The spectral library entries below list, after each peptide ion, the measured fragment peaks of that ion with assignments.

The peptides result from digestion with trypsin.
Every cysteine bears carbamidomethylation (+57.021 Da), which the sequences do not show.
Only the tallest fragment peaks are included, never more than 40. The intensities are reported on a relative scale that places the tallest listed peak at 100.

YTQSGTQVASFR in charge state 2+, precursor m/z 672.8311
101.0710 40 Q immonium
120.0805 23 F immonium
129.1018 34
134.3195 11
136.0753 61 Y immonium
150.5652 10
172.9924 10
175.1184 43 y1
192.1010 33
215.1384 30
237.1223 49 a2
251.9543 12
359.5578 13
409.2176 16 y3
458.2417 16
480.2547 53 y4
511.0059 12
531.7668 31 y10-H2O 2+
548.7799 11
579.3229 35 y5
588.2706 23
707.3856 23 y6
737.8827 16
808.4283 24 y7
838.5619 12
865.4493 74 y8
934.4687 14 y9-H2O
952.4836 100 y9
1063.5160 30 y10-NH3
1080.5387 42 y10
ID confidence: 99%

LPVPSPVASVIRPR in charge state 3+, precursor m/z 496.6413
101.0713 3
110.0713 4
115.0868 3
116.0709 3
120.0807 13
127.0866 5
129.1020 8
136.0754 14
143.1178 3
147.1127 3
157.0968 7 PS-CO internal
157.1332 4
159.0915 4
169.1331 28 PV-CO internal
173.1279 5
175.1186 11 y1
183.1487 15 a2
185.0917 7 PS internal
185.1644 4
187.1435 7
197.1281 14 PV internal
199.1800 4
201.1232 3
211.1435 30 b2
215.1389 3
220.6347 5
272.1707 3 y2
310.2113 5 b3
541.3237 14 y10 2+
580.8486 4 y11-H2O 2+
588.3082 4
589.8521 100 y11 2+
591.2861 3
639.3867 16 y12 2+
687.9135 6 y13 2+
727.4556 4 y6
781.4671 3 y7-NH3
798.4909 5 y7
977.5877 4 y9-NH3
994.6174 4 y9
ID confidence: 99%

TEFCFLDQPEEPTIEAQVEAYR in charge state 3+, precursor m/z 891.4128
102.0550 10 E immonium
120.0805 32 F immonium
129.1019 10
136.0754 16 Y immonium
171.1122 14 PT-CO internal
175.1183 29 y1
181.0966 22 PT-H2O internal
187.1434 11
199.1070 40 PT internal
203.1024 13 a2
219.5532 21
227.1019 48 PE internal
231.0968 31 b2
243.1327 11 IE internal
294.1796 10
308.1047 21 FC internal
338.1813 13 y2
356.1436 61 PEE internal
378.1643 15 b3
409.2178 26 y3
441.2332 16 EPTI internal
538.1954 13 b4
538.2602 35 y4
637.3284 38 y5
638.8291 27 y11 2+
683.2834 9
685.2634 9 b5
765.3859 41 y6
780.3334 10 b6-H2O
798.3428 14 b6
836.4227 77 y7
913.3752 10 b7
965.4651 100 y8
1023.4177 11 b8-H2O
1041.4324 20 b8
1078.5496 37 y9
1179.5984 26 y10
1258.6332 10 y11-H2O
1276.6498 95 y11
1405.6877 11 y12
ID confidence: 99%